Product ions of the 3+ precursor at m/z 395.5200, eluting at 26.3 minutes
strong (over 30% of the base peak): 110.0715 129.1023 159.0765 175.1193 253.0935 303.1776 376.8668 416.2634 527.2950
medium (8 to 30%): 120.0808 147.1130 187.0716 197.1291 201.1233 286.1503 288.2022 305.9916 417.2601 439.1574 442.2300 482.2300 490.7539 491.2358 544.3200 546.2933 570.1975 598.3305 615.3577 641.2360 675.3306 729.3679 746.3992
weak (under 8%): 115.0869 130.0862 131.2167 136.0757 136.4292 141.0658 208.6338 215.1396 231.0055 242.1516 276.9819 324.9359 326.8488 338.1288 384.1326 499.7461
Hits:
#1 DADHMAQLQR | highly likely, 90%
Modified residues: none; Chemical formula: C47H77N17O17S; Monoisotopic mass: 1183.5404 Da; Mass error: -1.9 ppm; Bonds covered: 8 of 9; From protein: Exocyst complex component 8 (EXOC8, Q8IYI6); Species: Homo sapiens; Observed mass: 1183.538 Da; Residues the ladder does not order: D1-A2
Marked peaks: 110.07 (imm H), 159.08 (a2), 175.12 (y1), 187.07 (b2), 208.63 (y3^2+), 242.15 (int(QL)), 253.09 (int(DH)), 286.15 (y2-NH3), 303.18 (y2), 384.13 (int(DHM)), 416.26 (y3), 439.16 (b4), 442.23 (y7^2+), 491.24 (y8-NH3^2+), 499.75 (y8^2+), 527.30 (y4-NH3), 544.32 (y4), 570.20 (b5), 598.33 (y5-NH3), 615.36 (y5), 641.24 (b6), 729.37 (y6-NH3), 746.40 (y6)

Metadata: Origin (species): Homo sapiens. Which fragmentation method? HCD.